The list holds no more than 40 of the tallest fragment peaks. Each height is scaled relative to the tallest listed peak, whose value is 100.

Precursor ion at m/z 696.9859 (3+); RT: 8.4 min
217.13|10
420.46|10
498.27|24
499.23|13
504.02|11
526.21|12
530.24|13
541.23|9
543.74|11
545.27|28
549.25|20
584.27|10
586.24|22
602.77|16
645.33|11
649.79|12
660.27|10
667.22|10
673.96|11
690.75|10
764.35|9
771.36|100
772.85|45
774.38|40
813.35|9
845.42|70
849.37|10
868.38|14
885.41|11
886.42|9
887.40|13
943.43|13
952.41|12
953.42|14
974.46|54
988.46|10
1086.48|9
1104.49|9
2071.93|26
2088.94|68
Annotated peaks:
498.27  y4
645.33  y5 +F
774.38  y6 +E
845.42  y7 +A
974.46  y8 +E
602.77  y10++ +TE
772.85  y13++ +PEN
952.41  y16++ +PFD
545.27  b4
771.36  b6 +PE
885.41  b7 +N
1086.48  y9-NH3
543.74  y9-NH3++
764.35  y13-NH3++
943.43  y16-H2O++
868.38  b7-NH3
549.25  b9-H2O++
649.79  b11-NH3++
2088.94  prec
499.23  int(FHVD)
Rank 1: [Carbamidomethyl]-KPFDPENTEEAEFHVDK (good)
PTMs: carbamidomethylation on the N-terminus; Elemental formula: C92H133N23O33; Precursor error: -3.7 ppm; Bonds covered: 9 of 16; Source protein: Alpha-1-antitrypsin 1-2 (Serpina1b, P22599); Species: Mus musculus; Neutral mass: 2087.936 Da

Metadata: Sample organism: Mus musculus. The study asks which proteins interact with or lie close to the radial spoke 3 protein CFAP91 in mouse testis and sperm. Testis lysates from wild-type mice and from Cfap91 knockout mice rescued with a CFAP91-BioID2-3xFLAG transgene were immunoprecipitated with anti-FLAG. Sperm from the same genotypes were biotin-labelled and streptavidin pull-downs were analysed by LC-MS/MS. Sample details: method: nanoLC-MS/MS, timsTOF Pro. Protein cleavage by trypsin.